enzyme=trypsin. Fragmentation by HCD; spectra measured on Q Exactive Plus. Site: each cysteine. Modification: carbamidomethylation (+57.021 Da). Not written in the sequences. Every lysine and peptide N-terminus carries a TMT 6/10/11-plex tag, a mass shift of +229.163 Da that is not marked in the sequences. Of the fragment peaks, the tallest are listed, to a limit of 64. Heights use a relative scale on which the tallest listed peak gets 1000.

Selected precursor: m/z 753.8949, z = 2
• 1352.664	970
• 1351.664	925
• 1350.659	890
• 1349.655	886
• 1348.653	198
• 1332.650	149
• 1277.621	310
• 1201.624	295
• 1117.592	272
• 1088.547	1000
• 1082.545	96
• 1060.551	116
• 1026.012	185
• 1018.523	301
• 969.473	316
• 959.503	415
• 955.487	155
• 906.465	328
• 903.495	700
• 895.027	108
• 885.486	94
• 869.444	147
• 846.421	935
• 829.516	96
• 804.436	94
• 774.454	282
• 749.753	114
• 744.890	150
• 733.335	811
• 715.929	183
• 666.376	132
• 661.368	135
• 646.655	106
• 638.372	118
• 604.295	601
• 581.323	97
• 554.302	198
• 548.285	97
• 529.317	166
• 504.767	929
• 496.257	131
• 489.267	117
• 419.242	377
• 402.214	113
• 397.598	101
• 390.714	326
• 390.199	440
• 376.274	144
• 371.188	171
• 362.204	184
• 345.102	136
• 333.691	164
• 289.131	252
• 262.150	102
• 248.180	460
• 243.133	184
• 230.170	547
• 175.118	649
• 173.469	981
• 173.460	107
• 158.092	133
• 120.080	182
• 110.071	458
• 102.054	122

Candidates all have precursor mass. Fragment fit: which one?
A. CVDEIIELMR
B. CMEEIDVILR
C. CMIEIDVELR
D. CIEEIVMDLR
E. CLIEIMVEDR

Answer: A
Ion types: b and y; matched: 16 for A, 4 for B, 4 for C, 4 for D and 4 for E.

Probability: 0.99
Ions assigned:
| m/z | ion |
|---|---|
| 175.118 | y1 |
| 419.242 | y3 |
| 548.285 | y4 |
| 661.368 | y5 |
| 774.454 | y6 |
| 903.495 | y7 |
| 1018.523 | y8 |
| 1117.592 | y9 |
| 390.199 | b1 |
| 489.267 | b2 |
| 604.295 | b3 |
| 733.335 | b4 |
| 846.421 | b5 |
| 959.503 | b6 |
| 1088.547 | b7 |
| 1201.624 | b8 |
| 158.092 | y1-NH3 |
| 289.131 | y2-NH3 |
| 402.214 | y3-NH3 |
| 885.486 | y7-H2O |
| 362.204 | a1 |
| 1060.551 | a7 |
| 744.890 | parent-H2O 2+ |
| 243.133 | internal-EI |
| 102.054 | immonium E |
| 230.170 | cleaved tag |